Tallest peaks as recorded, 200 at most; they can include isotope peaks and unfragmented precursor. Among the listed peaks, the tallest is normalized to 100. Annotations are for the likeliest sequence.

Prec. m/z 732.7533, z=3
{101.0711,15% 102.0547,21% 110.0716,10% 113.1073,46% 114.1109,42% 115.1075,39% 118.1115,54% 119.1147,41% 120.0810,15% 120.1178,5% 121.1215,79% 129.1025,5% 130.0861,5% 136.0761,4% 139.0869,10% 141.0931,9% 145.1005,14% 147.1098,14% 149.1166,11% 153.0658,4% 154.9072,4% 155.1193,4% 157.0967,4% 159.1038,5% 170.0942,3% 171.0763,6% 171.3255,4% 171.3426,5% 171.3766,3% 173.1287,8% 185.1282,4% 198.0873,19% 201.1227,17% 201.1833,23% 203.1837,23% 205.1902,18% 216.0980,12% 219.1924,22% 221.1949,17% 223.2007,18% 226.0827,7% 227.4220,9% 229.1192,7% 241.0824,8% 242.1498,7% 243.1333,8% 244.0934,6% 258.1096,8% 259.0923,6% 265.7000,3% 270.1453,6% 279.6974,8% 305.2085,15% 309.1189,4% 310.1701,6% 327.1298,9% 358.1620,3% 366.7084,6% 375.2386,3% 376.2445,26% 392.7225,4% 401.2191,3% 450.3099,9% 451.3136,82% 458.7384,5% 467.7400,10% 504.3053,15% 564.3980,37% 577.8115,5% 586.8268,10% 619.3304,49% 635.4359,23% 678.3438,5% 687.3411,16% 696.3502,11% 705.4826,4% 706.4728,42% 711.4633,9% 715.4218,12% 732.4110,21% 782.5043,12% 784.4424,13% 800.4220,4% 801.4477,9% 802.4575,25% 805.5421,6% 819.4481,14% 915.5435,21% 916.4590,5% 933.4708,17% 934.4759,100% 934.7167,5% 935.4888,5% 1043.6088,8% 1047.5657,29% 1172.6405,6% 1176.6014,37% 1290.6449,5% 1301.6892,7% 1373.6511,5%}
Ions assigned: 451.3136 = y1 +K[iTRAQ8plex], 564.3980 = y2 +L, 635.4359 = y3 +A, 706.4728 = y4 +A, 805.5421 = y5 +V, 376.2445 = b1 +[iTRAQ8plex]-A, 504.3053 = b2 +Q, 619.3304 = b3 +D, 819.4481 = b5 +LS, 934.4759 = b6 +D, 1047.5657 = b7 +L, 1176.6014 = b8 +E, 1290.6449 = b9 +N, 801.4477 = b5-H2O, 916.4590 = b6-H2O, 173.1287 = LS-CO internal, 185.1282 = AL internal, 198.0873 = NT-H2O internal, 201.1227 = LS internal, 216.0980 = NT internal, 229.1192 = DL internal, 242.1498 = VAA internal, 243.1333 = LE internal, 244.0934 = QD internal, 358.1620 = DLE internal, 101.0711 = immonium Q, 102.0547 = immonium E, 305.2085 = whole tag, 113.1073 = reporter, 114.1109 = reporter, 115.1075 = reporter, 118.1115 = reporter, 119.1147 = reporter, 120.1178 = reporter, 121.1215 = reporter
Shortlist:
#1 [iTRAQ8plex]-AQDLSDLENTVAALK[iTRAQ8plex] - 90%
Calculated monoisotopic mass: 2195.2259 Da; Matched intensity: 61%; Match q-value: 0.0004; From protein: Leucine zipper transcription factor-like protein 1 (LZTFL1, A0A452FVD5); Location: 208-222

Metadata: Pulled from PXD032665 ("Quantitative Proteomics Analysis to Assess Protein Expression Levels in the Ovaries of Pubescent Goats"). The sample derives from Capra hircus. Conditions of this sample: strain: Anhui white goat; material: ovary; itraq mix: prepubertal and pubertal ovaries. Peptides were generated by digestion with trypsin. MS/MS acquired on Q Exactive HF.